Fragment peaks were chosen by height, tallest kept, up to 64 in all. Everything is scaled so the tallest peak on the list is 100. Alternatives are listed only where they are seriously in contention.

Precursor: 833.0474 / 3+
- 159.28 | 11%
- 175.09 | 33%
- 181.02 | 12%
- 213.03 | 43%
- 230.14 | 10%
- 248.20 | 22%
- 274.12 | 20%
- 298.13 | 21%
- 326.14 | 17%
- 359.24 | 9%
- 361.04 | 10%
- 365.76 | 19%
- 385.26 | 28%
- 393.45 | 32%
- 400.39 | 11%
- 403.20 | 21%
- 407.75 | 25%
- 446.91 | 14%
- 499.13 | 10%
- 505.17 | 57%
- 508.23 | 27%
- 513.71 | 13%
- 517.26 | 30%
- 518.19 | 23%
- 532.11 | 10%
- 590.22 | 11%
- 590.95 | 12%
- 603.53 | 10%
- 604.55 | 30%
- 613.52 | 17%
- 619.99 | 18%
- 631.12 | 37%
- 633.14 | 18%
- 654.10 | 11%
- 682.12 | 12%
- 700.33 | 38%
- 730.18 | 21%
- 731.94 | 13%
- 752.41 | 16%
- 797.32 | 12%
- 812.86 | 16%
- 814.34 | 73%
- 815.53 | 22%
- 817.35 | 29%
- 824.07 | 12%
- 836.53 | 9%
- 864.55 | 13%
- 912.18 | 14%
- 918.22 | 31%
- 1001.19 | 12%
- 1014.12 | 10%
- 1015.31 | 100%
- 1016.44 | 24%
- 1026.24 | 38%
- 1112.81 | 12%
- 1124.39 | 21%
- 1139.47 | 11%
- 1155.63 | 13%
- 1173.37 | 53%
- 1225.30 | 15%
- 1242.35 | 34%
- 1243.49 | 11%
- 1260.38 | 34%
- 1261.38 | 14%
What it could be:
1) [TMT6plex]-SLSNS[Phospho]NPDISGTPTSPDDEVR (0.80)
2) [TMT6plex]-SLS[Phospho]NSNPDISGTPTSPDDEVR (0.15)
Organism: Homo sapiens
Identified fragments (top candidate):
y9 1015.31
b6-H3PO4 814.34
b7^2 505.17
y11 1173.37
b5-H3PO4 700.33
b4 or y12^2 631.12
y12 1260.38
y1 175.09
y8 918.22
b3 517.26
y7 817.35
y9^2 508.23
y9 M+1 1016.44
b6-H3PO4 M+1 815.53
y3 403.20
b8 1124.39
y6 730.18
y2 274.12
y6^2 365.76
y5 633.14
b6 912.18
y12 M+1 1261.38
b19^2 or b20-H3PO4^2 1112.81
b9-H3PO4 1139.47

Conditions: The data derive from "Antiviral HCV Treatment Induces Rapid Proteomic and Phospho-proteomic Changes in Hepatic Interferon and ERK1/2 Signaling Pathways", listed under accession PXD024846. Sample: Homo sapiens. Conditions of this sample: material: liver biopsy; clinical group: chronic hepatitis C virus infection; treatment: before and after direct-acting antiviral therapy mixed in TMT plex. The data come from Orbitrap Fusion. Fragment masses are of low resolution, good to about 0.5 m/z.